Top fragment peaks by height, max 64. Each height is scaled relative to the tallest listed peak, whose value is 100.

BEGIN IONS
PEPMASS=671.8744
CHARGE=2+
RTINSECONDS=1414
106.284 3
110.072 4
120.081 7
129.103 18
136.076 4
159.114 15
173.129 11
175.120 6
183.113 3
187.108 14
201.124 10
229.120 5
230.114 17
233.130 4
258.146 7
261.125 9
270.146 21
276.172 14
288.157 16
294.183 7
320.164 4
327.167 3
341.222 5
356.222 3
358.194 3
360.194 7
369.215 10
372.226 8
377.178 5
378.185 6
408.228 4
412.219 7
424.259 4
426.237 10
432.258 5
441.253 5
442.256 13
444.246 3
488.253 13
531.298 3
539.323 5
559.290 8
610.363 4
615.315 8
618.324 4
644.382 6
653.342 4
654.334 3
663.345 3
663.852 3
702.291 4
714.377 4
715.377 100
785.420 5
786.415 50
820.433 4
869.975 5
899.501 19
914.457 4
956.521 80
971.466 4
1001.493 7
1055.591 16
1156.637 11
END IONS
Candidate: SVTVGLAPGESGLR (prob. 99%)
Modifications: none; Chemical formula: C57H99N17O20; Calculated mass: 1341.7252 Da; Precursor error: +6.7 ppm; Share of listed intensity explained: 63%; Bond coverage: 9 of 13; From protein: Histidine kinase A domain protein (DVU_2964, Q726Z2); Location: 103-116; Species: Nitratidesulfovibrio vulgaris
Peaks accounted for:
159.114 a(2)
173.129 int. VT-CO
175.120 y(1)
183.113 int. VT-H2O
187.108 b(2)
201.124 int. VT
258.146 int. TVG
270.146 b(3)-H2O
288.157 b(3)
341.222 int. VGLA
358.194 y(7)²⁺
369.215 b(4)-H2O
426.237 b(5)-H2O
432.258 y(4)
444.246 b(5)
539.323 b(6)-H2O
610.363 b(7)-H2O
618.324 y(6)
715.377 y(7)
786.415 y(8)
899.501 y(9)
956.521 y(10)
1055.591 y(11)
1156.637 y(12)

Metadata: Organisms in this study: Nitratidesulfovibrio vulgaris str. Hildenborough and Methanococcus maripaludis S2. Sample details: material: whole cells; medium: CCMA medium, anaerobic, 37 °C; time: stationary phase. Enzyme used for proteolysis: trypsin. Fragmentation: HCD; instrument: Orbitrap Exploris 480.